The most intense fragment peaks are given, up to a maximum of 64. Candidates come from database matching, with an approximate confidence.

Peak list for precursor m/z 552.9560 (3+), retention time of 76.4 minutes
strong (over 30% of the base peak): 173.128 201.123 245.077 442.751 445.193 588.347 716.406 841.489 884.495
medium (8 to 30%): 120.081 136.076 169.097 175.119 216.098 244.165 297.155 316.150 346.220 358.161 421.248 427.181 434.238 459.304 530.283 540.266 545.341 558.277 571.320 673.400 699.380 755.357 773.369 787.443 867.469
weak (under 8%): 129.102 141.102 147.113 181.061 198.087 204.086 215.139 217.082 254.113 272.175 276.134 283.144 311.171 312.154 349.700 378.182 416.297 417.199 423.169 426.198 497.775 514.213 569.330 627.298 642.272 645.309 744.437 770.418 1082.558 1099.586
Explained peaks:
  175.119 y1 +R
  346.220 y2 +K(+43.01)
  459.304 y3 +L
  588.347 y4 +E
  716.406 y5 +Q
  787.443 y6 +A
  884.495 y7 +P
  442.751 y7++
  1099.586 y9 +SQ
  201.123 b2 +SL
  316.150 b3 +D
  445.193 b4 +E
  558.277 b5 +I
  645.309 b6 +S
  773.369 b7 +Q
  571.320 y4-NH3
  699.380 y5-NH3
  349.700 y5-H2O++
  770.418 y6-NH3
  867.469 y7-NH3
  434.238 y7-NH3++
  497.775 y8-H2O++
  1082.558 y9-NH3
  427.181 b4-H2O
  540.266 b5-H2O
  627.298 b6-H2O
  755.357 b7-H2O
  173.128 a2
  417.199 a4
  530.283 a5
  141.102 int. PA-CO
  169.097 int. PA
  198.087 int. SQ-H2O
  216.098 int. SQ
  217.082 int. DE-CO
  245.077 int. DE
  297.155 int. QPA
  358.161 int. LDE
  426.198 int. PAQE
Interpretation: SLDEISQPAQELK(+43.01)R - strong, 90%
Modified residues: carbamylation on K13; Chemical formula: C69H117N21O26; Monoisotopic mass: 1655.8479 Da; Intensity explained: 79%; Organism: Homo sapiens; Observed mass: 1655.846 Da

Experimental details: Sample organism: Homo sapiens. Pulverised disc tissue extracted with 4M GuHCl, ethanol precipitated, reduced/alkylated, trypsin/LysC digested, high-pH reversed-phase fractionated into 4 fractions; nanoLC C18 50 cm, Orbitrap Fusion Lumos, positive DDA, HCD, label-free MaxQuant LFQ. Conditions of this sample: material: intervertebral disc; extract: 4M guanidine hydrochloride extract, tryptic peptides; fraction: high pH reversed-phase fraction 2. Digestion was done with trypsin. The peptide ions were fragmented by HCD; the mass spectrometer was Orbitrap Fusion Lumos.